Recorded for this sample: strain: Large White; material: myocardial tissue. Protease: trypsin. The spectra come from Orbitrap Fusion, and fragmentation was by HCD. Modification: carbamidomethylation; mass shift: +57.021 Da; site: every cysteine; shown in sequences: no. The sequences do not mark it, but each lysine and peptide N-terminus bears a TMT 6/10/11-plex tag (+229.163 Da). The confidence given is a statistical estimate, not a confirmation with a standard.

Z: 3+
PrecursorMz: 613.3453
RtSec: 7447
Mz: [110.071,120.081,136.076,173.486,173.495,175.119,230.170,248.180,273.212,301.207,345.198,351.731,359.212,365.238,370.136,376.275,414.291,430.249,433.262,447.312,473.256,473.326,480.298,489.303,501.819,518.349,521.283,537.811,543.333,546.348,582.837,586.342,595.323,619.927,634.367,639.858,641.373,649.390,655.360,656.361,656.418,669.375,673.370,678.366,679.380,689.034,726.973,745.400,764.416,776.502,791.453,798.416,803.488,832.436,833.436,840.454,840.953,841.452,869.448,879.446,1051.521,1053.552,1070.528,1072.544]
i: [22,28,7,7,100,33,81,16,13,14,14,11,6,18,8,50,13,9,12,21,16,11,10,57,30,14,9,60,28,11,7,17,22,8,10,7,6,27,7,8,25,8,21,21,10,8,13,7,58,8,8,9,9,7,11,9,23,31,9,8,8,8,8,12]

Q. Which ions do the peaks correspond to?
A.
376.28  y(1) +K
447.31  y(2) +A
518.35  y(3) +A
649.39  y(4) +M
764.42  y(5) +D
879.45  y(6) +N[Deamidated]
301.21  b(1) +A
414.29  b(2) +L
543.33  b(3) +E
656.42  b(4) +L
803.49  b(5) +F
480.30  b(6)++ +R
537.81  b(7)++ +N[Deamidated]
595.32  b(8)++ +D
273.21  a(1)
120.08  immonium F
230.17  intact tag

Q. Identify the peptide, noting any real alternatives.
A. {"ALELFRN[Deamidated]DMAAK": "99%"}

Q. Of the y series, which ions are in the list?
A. y1, y2, y3, y4, y5 and y6.